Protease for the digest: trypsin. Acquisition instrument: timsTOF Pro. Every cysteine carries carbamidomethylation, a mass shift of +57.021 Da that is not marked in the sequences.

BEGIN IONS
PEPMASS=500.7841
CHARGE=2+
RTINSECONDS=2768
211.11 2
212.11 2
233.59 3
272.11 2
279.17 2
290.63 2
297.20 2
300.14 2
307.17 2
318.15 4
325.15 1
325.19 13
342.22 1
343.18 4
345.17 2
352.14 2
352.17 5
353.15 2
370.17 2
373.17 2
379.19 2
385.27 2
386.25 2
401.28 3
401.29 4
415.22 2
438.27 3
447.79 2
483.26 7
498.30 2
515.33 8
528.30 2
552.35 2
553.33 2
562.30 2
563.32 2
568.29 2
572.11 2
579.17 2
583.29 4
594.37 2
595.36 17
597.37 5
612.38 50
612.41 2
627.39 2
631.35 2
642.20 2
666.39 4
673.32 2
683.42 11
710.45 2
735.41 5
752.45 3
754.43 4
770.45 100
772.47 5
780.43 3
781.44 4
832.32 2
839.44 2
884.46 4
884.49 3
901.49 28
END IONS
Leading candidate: VMSAPNLLR [almost certain]
Mods: none; Elemental formula: C43H77N13O12S; Theoretical neutral mass: 999.5535 Da; Mass error: +0.1 ppm; Neutral mass: 999.554 Da; Order not shown by the fragments: L7-R9
Fragment annotation: b3-H2O at 300.14, b3 at 318.15, int PNL at 325.19, y6++ at 342.22, int SAPN at 370.17, y3 at 401.29, int PNLL at 438.27, y4-NH3 at 498.30, y4 at 515.33, y5-NH3 at 595.36, y5 at 612.38, y6-NH3 at 666.39, y6 at 683.42, y7-H2O at 752.45, y7 at 770.45, y8-NH3 at 884.46, y8 at 901.49